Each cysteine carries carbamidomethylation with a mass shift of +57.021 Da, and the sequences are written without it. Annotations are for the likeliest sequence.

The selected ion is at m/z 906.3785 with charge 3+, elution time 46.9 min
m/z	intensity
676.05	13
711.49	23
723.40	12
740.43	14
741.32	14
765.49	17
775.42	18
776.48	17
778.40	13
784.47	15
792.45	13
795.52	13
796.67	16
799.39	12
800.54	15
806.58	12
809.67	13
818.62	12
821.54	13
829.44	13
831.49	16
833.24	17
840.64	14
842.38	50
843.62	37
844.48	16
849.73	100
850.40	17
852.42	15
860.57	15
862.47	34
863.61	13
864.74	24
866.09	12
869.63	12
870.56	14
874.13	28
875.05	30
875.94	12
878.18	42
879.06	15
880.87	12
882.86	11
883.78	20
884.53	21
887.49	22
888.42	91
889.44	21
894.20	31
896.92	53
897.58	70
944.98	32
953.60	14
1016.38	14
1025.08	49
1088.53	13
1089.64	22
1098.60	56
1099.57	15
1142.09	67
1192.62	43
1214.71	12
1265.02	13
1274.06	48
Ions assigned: {"y11^2": 711.49, "y14^2 +CCF": 944.98, "y15^2 +C": 1025.08, "y16^2 +F": 1098.60, "y17^2 +S": 1142.09, "y18^2 +T": 1192.62, "y19^2 +Y": 1274.06, "y19^3": 849.73, "b7": 829.44}
Sequence: AVYTSFCCCFPQSWFDTHEFK
Estimated probability: 99%
Formula: C124H165N29O35S3
Calculated mass: 2716.1185 Da
Precursor mass error: -1.8 ppm
Intensity explained: 27%
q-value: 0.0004
Neutral mass: 2716.114 Da
Order not shown by the fragments: A1-V2, C8-F10, P11-K21

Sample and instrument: Sample conditions: run type: standard; material: synthetic tryptic peptide pool. Instrument = Orbitrap Fusion ETD; fragmentation = CID. Fragment masses are of low resolution, good to about 0.5 m/z. Material: synthetic peptides.